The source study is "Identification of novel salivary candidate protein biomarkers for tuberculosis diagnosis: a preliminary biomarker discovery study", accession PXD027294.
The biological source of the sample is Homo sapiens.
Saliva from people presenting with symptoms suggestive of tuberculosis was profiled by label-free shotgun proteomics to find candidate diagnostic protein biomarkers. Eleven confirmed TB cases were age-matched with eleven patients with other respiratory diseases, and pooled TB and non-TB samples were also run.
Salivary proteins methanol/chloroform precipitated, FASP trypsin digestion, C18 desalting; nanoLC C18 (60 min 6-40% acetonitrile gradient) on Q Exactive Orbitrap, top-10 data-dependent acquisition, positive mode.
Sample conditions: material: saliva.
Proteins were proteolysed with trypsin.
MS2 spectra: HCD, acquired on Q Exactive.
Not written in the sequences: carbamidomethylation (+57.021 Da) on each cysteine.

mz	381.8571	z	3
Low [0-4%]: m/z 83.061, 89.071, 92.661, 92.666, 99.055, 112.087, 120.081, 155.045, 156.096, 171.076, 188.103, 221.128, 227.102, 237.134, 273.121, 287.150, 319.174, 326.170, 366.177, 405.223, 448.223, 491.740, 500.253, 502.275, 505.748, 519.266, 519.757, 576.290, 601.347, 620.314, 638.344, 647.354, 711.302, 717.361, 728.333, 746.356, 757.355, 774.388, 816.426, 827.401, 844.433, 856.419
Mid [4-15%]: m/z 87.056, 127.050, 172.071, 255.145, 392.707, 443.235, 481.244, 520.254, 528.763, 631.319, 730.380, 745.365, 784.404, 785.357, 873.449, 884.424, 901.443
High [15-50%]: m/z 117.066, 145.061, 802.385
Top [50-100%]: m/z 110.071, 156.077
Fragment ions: 319.174 = y5^2; 774.388 = y6; 500.253 = y8^2; 528.763 = y9^2; 145.061 = b2; 620.314 = b6; 717.361 = b7; 273.121 = y2-NH3; 757.355 = y6-NH3; 884.424 = y7-H2O; 491.740 = y8-NH3^2; 519.757 = y9-H2O^2; 520.254 = y9-NH3^2; 127.050 = b2-H2O; 117.066 = a2; 110.071 = Imm-H; 112.087 = Imm-R-NH3
Assignment: SGPQHIPHDR, strong
Mods: none
Formula: C48H74N18O15
Share of listed intensity explained: 34%
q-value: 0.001
Organism: Homo sapiens
Order not shown by the fragments: P3-Q4, H8-R10